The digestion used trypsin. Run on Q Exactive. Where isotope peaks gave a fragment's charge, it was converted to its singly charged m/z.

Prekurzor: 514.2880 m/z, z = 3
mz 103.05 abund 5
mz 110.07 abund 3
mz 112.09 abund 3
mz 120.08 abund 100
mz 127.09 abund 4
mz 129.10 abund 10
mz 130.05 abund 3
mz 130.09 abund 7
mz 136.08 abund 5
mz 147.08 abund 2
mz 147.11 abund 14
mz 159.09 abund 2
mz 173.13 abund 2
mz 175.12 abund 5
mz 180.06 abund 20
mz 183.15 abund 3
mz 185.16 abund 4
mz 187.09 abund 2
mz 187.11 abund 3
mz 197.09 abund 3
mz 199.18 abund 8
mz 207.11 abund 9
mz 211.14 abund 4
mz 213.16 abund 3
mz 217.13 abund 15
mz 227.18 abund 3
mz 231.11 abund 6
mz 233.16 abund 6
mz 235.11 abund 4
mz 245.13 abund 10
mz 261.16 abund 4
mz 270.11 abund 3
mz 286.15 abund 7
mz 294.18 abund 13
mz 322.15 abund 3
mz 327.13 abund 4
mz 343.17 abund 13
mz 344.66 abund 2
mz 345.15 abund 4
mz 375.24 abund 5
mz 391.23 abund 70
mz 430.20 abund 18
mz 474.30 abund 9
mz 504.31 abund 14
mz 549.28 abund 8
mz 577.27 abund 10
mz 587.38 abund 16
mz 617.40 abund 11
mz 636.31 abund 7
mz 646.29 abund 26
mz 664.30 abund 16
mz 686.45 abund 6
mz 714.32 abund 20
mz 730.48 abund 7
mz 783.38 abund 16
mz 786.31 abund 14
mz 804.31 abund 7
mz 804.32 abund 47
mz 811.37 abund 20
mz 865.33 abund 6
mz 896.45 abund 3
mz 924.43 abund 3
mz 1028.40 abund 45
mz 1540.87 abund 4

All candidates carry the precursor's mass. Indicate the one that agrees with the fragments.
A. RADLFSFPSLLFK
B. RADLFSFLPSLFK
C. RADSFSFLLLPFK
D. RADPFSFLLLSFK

C, that is, RADSFSFLLLPFK.

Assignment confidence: 0.99
Peak labels: 112.09 imm(R-NH3); 120.08 imm(F); 129.10 y1-H2O; 130.09 y1-NH3; 147.11 y1; 183.15 internal-LP-CO; 199.18 internal-LL-CO; 207.11 internal-SF-CO; 211.14 internal-LP; 217.13 internal-PF-CO; 227.18 internal-LL; 233.16 internal-FL-CO; 235.11 internal-SF; 245.13 internal-PF; 261.16 internal-FL; 294.18 y2; 343.17 b3; 391.23 y3; 430.20 b4; 504.31 y4; 549.28 a5; 577.27 b5; 617.40 y5; 636.31 a6; 646.29 b6-H2O; 664.30 b6; 730.48 y6; 783.38 a7; 811.37 b7